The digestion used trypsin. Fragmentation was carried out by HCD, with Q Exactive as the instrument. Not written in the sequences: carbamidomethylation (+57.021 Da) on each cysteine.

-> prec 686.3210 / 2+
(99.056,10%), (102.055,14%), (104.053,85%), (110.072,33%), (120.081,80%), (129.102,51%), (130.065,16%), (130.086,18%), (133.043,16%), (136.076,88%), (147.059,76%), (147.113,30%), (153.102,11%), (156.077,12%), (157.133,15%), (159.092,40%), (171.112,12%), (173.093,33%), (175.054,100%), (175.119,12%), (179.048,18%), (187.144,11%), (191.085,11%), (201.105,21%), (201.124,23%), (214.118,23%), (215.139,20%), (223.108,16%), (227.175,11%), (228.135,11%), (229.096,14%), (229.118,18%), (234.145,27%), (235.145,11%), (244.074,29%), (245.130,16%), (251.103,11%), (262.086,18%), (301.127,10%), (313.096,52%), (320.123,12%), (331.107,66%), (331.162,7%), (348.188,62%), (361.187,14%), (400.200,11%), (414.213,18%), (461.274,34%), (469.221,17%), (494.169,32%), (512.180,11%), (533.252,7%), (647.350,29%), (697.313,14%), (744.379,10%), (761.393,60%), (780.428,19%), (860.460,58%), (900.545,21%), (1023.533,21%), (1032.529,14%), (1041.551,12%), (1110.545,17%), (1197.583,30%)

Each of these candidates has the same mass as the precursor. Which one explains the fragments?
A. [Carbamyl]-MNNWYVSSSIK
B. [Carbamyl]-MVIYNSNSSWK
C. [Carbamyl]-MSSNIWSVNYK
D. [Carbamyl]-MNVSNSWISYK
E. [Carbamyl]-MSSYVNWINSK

E fits best. Series b and y, matched ions: 3 for A, 3 for B, 6 for C, 3 for D and 13 for E.

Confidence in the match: highly likely, 90%
Fragment matches:
104.053,imm M
129.102,y1-H2O
130.086,y1-NH3
136.076,imm Y
147.059,a1
147.113,y1
159.092,imm W
175.054,b1
214.118,internal VN
223.108,internal SY-CO
228.135,internal IN
234.145,y2
244.074,b2-H2O
251.103,internal SY
262.086,b2
301.127,internal NW
331.107,b3-H2O
331.162,y3-NH3
348.188,y3
400.200,internal VNW
414.213,internal NWI
461.274,y4
494.169,b4-H2O
512.180,b4
647.350,y5
761.393,y6
860.460,y7
1023.533,y8
1110.545,y9
1197.583,y10